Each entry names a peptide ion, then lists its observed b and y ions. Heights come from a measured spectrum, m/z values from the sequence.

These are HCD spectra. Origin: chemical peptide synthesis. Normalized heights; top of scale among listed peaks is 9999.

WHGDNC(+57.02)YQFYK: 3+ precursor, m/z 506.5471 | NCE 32
147.113 = 9999 [y1]
229.126 = 264 [y3^2]
293.155 = 206 [y4^2]
305.622 = 2795 [b5^2]
310.176 = 9179 [y2]
324.146 = 6293 [b2]
374.687 = 381 [y5^2]
381.167 = 657 [b3]
385.637 = 1180 [b6^2]
454.702 = 546 [y6^2]
457.245 = 9945 [y3]
467.169 = 419 [b7^2]
496.194 = 2983 [b4]
585.303 = 9179 [y4]
610.237 = 6059 [b5]
748.366 = 6806 [y5]
770.267 = 6860 [b6]
908.397 = 521 [y6]
933.331 = 1050 [b7]
1061.389 = 599 [b8]
1208.458 = 340 [b9]

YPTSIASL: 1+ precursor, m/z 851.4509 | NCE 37
132.102 = 716 [y1]
219.134 = 2353 [y2]
261.123 = 9999 [b2]
290.171 = 737 [y3]
362.171 = 4338 [b3]
449.203 = 5463 [b4]
562.287 = 754 [b5]
633.324 = 310 [b6]
688.388 = 243 [y7]

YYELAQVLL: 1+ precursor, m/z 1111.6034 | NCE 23
327.134 = 159 [b2]
456.177 = 770 [b3]
472.313 = 1044 [y4]
543.350 = 417 [y5]
569.261 = 833 [b4]
640.298 = 1777 [b5]
656.434 = 184 [y6]
768.356 = 3708 [b6]
785.477 = 199 [y7]
867.425 = 9999 [b7]
980.509 = 4751 [b8]

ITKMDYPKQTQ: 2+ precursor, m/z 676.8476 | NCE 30
147.076 = 4077 [y1]
215.139 = 2068 [b2]
248.124 = 4548 [y2]
343.234 = 1323 [b3]
376.183 = 1151 [y3]
474.274 = 2214 [b4]
504.278 = 1002 [y4]
553.289 = 385 [b9^2]
569.782 = 8637 [y9^2]
589.301 = 2778 [b5]
601.330 = 9999 [y5]
603.813 = 1440 [b10^2]
620.306 = 4582 [y10^2]
752.365 = 2610 [b6]
764.394 = 5327 [y6]
879.421 = 3930 [y7]
977.512 = 912 [b8]
1010.461 = 5878 [y8]
1105.571 = 1052 [b9]
1138.556 = 2314 [y9]
1206.619 = 712 [b10]
1239.604 = 494 [y10]

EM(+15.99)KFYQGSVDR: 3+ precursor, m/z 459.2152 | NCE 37
175.119 = 7504 [y1]
195.111 = 653 [y3^2]
238.627 = 214 [y4^2]
277.085 = 254 [b2]
290.146 = 3637 [y2]
389.214 = 3010 [y3]
405.180 = 116 [b3]
476.246 = 3086 [y4]
486.233 = 256 [y8^2]
533.268 = 9999 [y5]
552.249 = 262 [b4]
661.326 = 1160 [y6]
824.390 = 591 [y7]
971.458 = 472 [y8]

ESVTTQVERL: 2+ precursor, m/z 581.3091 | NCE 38
132.102 = 402 [y1]
217.082 = 2020 [b2]
288.203 = 1993 [y2]
316.150 = 212 [b3]
417.246 = 2159 [y3]
516.314 = 4079 [y4]
644.373 = 5039 [y5]
745.420 = 7387 [y6]
846.468 = 9999 [y7]
945.536 = 1784 [y8]
1032.568 = 676 [y9]

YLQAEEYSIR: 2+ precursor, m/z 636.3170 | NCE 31
175.119 = 1016 [y1]
277.155 = 2256 [b2]
288.203 = 420 [y2]
375.235 = 1628 [y3]
405.213 = 1317 [b3]
476.250 = 307 [b4]
498.243 = 414 [y8^2]
538.298 = 2624 [y4]
554.785 = 190 [y9^2]
667.341 = 2697 [y5]
796.384 = 4665 [y6]
867.421 = 9999 [y7]
995.479 = 8793 [y8]
1108.563 = 754 [y9]

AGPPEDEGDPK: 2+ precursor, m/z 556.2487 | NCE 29
129.066 = 259 [b2]
147.113 = 303 [y1]
226.119 = 698 [b3]
244.166 = 9999 [y2]
323.171 = 111 [b4]
359.193 = 28 [y3]
416.214 = 166 [y4]
443.693 = 464 [y8^2]
452.214 = 147 [b5]
492.219 = 8129 [y9^2]
520.730 = 700 [y10^2]
545.257 = 251 [y5]
567.241 = 66 [b6]
660.284 = 312 [y6]
696.284 = 96 [b7]
789.326 = 454 [y7]
868.332 = 806 [b9]
886.379 = 4458 [y8]
983.432 = 449 [y9]
1040.453 = 32 [y10]

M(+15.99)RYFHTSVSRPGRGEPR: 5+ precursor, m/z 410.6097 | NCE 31
175.119 = 2702 [y1]
256.809 = 305 [y7^3]
272.172 = 4011 [y2]
304.144 = 275 [b2]
336.183 = 162 [y6^2]
337.853 = 94 [y9^3]
370.876 = 324 [y10^3]
376.171 = 368 [b5^2]
384.709 = 2391 [y7^2]
399.886 = 3540 [y11^3]
401.214 = 361 [y3]
426.695 = 215 [b6^2]
433.569 = 9999 [y12^3]
458.236 = 376 [y4]
467.207 = 734 [b3]
479.255 = 1905 [y13^3]
506.276 = 125 [y9^2]
528.278 = 432 [y14^3]
550.276 = 1216 [b14^3]
599.326 = 266 [y11^2]
614.276 = 1411 [b4]
649.850 = 205 [y12^2]

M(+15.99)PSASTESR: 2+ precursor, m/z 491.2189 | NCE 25
245.095 = 7309 [b2]
262.151 = 4697 [y2]
332.127 = 1687 [b3]
391.194 = 2054 [y3]
417.701 = 4609 [y8^2]
492.241 = 2888 [y4]
579.273 = 6191 [y5]
650.310 = 4270 [y6]
737.342 = 9999 [y7]
834.395 = 5405 [y8]

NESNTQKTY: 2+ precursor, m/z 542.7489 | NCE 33
182.081 = 7197 [y1]
244.093 = 9999 [b2]
283.129 = 5541 [y2]
411.224 = 5825 [y3]
539.282 = 1427 [y4]
754.373 = 2113 [y6]
841.405 = 9433 [y7]